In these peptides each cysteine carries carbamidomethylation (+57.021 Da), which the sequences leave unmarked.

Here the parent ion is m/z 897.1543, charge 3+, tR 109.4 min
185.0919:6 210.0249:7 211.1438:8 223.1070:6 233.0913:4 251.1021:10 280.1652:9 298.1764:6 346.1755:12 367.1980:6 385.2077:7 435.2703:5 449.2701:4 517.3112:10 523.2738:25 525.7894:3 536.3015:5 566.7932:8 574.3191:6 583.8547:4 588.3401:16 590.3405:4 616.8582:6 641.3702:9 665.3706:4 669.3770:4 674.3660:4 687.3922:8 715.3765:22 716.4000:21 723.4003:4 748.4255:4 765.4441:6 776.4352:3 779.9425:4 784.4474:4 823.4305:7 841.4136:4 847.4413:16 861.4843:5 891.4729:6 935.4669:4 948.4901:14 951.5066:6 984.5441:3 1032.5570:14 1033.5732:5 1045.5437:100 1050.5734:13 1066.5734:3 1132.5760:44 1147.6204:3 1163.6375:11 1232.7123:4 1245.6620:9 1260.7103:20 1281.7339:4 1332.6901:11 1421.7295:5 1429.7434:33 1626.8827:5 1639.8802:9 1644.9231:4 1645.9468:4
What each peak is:
y5 517.3112
y6 +A 588.3401
y7 +Q 716.4000
y8 +M 847.4413
y9 +T 948.4901
y10 +P 1045.5437
y10²⁺ 523.2738
y11 +S 1132.5760
y11²⁺ 566.7932
y12 +L 1245.6620
y13 +S 1332.6901
y14 +P 1429.7434
y14²⁺ 715.3765
y16 +PL 1639.8802
y20²⁺ 1066.5734
y22²⁺ +PP 1163.6375
b2 +YS 251.1021
b8 951.5066
b9 +V 1050.5734
b9²⁺ 525.7894
b10 +P 1147.6204
b10²⁺ 574.3191
b11 +L 1260.7103
b15 1644.9231
b2-H2O 233.0913
b3-H2O 346.1755
b9-H2O 1032.5570
b15-H2O 1626.8827
a2 223.1070
a11 1232.7123
prec-NH3³⁺ 891.4729
int. PS 185.0919
int. LP 211.1438
int. SLP-H2O 280.1652
int. SLP 298.1764
int. PSLS 385.2077
int. PHQKV 590.3405
int. PPHQKV 687.3922
ID: YSLPPHQKVPLPSLSPTMQAGTIAR
P(correct): 0.99
Modifications: none
Calculated mass: 2688.4421 Da
Explained intensity: 81%
Neutral mass: 2688.441 Da
Peptide ends: one end was not made by the enzyme
Order not fixed by the main ion series: Y1-S2, H6-K8, G21-R25

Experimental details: The study covers Homo sapiens and Mus musculus. The protease used was trypsin. The measurements were made on Q Exactive.